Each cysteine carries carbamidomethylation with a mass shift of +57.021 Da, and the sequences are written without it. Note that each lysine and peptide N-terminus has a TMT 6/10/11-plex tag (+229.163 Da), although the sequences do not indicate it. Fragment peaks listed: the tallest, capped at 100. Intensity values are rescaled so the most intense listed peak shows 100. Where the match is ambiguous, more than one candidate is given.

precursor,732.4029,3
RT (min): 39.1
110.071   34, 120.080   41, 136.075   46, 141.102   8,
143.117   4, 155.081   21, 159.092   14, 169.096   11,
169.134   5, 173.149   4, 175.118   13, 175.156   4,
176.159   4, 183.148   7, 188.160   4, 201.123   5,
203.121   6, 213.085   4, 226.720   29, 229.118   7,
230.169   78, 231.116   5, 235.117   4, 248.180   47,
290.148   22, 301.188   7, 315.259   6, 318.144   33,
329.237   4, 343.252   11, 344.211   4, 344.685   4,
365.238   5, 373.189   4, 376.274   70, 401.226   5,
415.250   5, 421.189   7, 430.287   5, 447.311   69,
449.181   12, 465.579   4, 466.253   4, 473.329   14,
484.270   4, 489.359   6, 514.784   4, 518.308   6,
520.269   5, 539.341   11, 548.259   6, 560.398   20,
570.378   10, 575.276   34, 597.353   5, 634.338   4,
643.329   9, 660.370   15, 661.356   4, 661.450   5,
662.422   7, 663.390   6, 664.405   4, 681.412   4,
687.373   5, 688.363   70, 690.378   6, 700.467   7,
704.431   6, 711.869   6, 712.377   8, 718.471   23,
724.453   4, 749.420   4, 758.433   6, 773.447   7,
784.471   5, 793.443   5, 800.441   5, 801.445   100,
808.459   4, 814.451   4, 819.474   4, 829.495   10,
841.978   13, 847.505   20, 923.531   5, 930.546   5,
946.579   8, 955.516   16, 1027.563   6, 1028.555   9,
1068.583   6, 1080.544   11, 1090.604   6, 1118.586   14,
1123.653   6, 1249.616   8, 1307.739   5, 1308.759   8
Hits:
- NACIIPGYMVEGTLAK - secure
Calculated mass: 2194.1896 Da
Mass error: -1.2 ppm
Share of listed intensity explained: 56%
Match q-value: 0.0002
Observed mass: 2194.187 Da
Residues the ladder does not order: P6-G7
Matched peaks: 136.075: immonium Y; 155.081: int PG; 201.123: int VE-CO; 203.121: int MV-CO; 229.118: int VE; 230.169: whole tag; 231.116: int MV; 318.144: int PGY; 344.211: b1; 376.274: y1; 415.250: b2; 430.287: y2-NH3; 447.311: y2; 449.181: int PGYM; 548.259: int PGYMV; 560.398: y3; 575.276: b3; 660.370: a4; 661.450: y4; 688.363: b4; 700.467: y5-H2O; 718.471: y5; 773.447: a5; 801.445: b5; 829.495: y6-H2O; 847.505: y6; 946.579: y7; 955.516: b7; 1118.586: b8; 1249.616: b9

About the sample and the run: This sample is of Arabidopsis thaliana origin. The sample: material: whole seedlings. Protein cleavage by trypsin. Which instrument and fragmentation? Q Exactive and HCD.